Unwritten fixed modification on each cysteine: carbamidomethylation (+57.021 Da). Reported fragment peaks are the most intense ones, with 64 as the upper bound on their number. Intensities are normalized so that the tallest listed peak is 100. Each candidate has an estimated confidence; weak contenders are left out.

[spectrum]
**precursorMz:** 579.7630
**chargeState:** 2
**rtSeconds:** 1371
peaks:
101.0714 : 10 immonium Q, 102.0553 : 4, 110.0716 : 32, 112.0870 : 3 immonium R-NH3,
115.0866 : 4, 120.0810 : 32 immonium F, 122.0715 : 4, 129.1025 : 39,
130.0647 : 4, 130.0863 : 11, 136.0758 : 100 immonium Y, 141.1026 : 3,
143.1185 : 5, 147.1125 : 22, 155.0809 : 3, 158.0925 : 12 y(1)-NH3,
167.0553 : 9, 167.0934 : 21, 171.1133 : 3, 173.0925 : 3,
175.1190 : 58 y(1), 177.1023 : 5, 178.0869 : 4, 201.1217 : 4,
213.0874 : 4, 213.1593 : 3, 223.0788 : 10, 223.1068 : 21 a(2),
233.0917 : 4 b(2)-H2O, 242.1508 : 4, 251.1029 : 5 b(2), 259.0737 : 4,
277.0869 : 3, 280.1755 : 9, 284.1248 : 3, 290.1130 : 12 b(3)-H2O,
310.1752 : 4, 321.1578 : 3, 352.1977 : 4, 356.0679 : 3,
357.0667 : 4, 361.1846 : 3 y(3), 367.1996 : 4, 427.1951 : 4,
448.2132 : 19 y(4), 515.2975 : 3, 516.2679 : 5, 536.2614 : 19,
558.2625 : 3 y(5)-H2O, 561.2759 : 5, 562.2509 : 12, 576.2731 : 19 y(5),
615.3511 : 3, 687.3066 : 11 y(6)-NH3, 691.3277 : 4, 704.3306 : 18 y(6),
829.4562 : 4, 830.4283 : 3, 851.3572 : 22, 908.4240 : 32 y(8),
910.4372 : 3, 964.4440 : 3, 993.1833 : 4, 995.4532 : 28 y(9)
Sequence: YSGFQQSADR (99%)
Mods: none; Chemical formula: C49H71N15O18; Precursor error: +1.1 ppm; Source protein: LIM domain-containing protein 1 (LIMD1, Q9UGP4); Species: Homo sapiens; Measured neutral mass: 1157.511 Da; Residues whose order the peaks leave open: G3-F4, A8-D9

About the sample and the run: Sample from Homo sapiens. Sample details: material: liver tissue; method: LC-MS/MS, Q Exactive HF. Ion dissociation was performed by HCD.